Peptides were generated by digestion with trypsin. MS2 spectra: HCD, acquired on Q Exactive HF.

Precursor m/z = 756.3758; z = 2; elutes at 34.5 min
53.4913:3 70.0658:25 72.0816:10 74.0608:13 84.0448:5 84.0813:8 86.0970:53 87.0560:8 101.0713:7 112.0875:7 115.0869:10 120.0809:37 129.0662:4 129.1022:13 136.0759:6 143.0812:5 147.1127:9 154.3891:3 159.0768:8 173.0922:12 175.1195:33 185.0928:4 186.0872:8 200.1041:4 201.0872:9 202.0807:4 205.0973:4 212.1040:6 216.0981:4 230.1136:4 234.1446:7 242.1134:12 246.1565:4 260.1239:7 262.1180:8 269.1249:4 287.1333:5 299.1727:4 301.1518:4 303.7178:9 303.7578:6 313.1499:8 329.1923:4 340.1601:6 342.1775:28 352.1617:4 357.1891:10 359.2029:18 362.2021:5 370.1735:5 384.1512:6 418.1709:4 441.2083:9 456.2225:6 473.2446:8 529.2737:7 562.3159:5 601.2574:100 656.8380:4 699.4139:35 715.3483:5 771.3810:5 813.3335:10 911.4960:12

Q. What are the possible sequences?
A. {"AEREDPDLLNPSR": "99%"}

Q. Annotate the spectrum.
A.
ion	m/z
y1	175.12
y3	359.20
y4	473.24
y6	699.41
y8	911.50
b2	201.09
b3	357.19
b5	601.26
b7	813.33
y3-NH3	342.18
y4-NH3	456.22
b3-NH3	340.16
a2	173.09
a3	329.19
internal-PS	185.09
internal-NP	212.10
imm P	70.07
imm E-H2O	84.04
imm L/I	86.10
imm N	87.06
imm R-NH3	112.09

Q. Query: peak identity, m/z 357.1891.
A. That's b3 at m/z 357.1891, in other words the first 3 residues (AER), charge 1+.